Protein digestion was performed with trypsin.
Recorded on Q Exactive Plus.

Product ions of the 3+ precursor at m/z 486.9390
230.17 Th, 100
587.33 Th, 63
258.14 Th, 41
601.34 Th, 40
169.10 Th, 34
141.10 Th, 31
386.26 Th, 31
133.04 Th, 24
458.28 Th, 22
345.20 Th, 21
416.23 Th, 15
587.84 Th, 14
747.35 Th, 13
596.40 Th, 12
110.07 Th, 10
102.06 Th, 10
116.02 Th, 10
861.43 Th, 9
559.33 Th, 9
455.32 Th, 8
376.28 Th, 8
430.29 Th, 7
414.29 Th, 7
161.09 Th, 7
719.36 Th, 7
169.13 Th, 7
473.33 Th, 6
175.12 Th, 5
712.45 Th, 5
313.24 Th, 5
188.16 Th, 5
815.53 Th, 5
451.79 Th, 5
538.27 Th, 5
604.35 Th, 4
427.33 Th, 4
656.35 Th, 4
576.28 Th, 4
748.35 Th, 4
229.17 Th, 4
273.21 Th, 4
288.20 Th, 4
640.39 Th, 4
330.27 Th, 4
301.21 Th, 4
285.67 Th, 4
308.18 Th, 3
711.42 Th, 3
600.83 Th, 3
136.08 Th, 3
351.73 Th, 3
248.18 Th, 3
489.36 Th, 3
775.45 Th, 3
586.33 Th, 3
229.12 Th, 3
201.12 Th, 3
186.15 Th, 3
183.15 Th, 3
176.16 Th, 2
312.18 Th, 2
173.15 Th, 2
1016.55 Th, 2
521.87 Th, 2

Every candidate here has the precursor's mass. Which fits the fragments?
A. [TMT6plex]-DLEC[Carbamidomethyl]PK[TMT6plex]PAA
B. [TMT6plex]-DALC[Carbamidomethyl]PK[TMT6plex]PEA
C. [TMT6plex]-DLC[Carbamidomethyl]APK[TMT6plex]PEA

The answer is A.

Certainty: near certain
Peak assignments: immonium E = 102.06, immonium C(cam) = 133.04, y(2) = 161.09, tag ion = 230.17, y(3) = 258.14, b(1) = 345.20, a(2) = 430.29, b(2) = 458.28, a(3) = 559.33, b(6)²⁺ = 601.34, y(5) = 712.45, a(4) = 719.36, b(4) = 747.35